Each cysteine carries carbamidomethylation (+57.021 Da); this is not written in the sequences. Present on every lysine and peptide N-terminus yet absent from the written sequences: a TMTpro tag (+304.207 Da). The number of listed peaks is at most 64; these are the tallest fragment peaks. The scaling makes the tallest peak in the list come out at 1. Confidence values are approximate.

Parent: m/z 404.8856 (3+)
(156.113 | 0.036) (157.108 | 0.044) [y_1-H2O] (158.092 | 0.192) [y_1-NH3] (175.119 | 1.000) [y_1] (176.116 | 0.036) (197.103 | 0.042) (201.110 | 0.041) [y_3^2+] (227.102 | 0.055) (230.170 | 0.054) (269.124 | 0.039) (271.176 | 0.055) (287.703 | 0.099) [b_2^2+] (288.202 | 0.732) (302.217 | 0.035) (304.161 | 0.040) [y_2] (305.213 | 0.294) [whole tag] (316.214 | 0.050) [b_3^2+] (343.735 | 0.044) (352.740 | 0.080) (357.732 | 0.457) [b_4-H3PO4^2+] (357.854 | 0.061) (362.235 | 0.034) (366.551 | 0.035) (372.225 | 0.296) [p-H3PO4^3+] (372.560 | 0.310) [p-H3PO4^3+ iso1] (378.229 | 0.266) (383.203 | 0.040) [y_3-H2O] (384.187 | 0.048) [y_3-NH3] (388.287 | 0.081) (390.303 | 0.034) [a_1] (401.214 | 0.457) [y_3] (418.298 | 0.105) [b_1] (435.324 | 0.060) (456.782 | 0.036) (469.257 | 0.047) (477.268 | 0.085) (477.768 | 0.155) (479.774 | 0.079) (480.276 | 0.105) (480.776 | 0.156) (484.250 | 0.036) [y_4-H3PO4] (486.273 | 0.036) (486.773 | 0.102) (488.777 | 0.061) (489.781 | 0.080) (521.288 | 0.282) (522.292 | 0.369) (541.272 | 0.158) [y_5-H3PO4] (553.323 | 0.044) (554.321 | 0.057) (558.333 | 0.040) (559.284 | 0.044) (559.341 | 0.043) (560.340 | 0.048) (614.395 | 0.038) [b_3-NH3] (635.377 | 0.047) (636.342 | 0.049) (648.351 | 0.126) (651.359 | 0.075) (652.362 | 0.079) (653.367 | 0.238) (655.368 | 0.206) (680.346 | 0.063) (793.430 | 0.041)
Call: LRGT[+79.9663]PER (confident)
Modifications: phosphorylation on T4 | Theoretical neutral mass: 1211.6348 Da | Share of listed intensity explained: 45% | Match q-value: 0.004 | From protein: [F-actin]-monooxygenase MICAL3 (MICAL3, Q7RTP6) | Position in protein: 884-890 | Organism: Homo sapiens | Neutral mass: 1211.635 Da | Residues the ladder does not order: none

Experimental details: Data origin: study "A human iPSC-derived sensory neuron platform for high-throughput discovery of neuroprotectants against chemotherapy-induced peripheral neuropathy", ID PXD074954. The sample was obtained from Homo sapiens. Sample conditions: run type: fraction series; extract: Fe-NTA phosphopeptide enrichment; fraction: 4. Digestion: trypsin. Tandem mass spectra were obtained on Orbitrap Ascend by means of HCD fragmentation.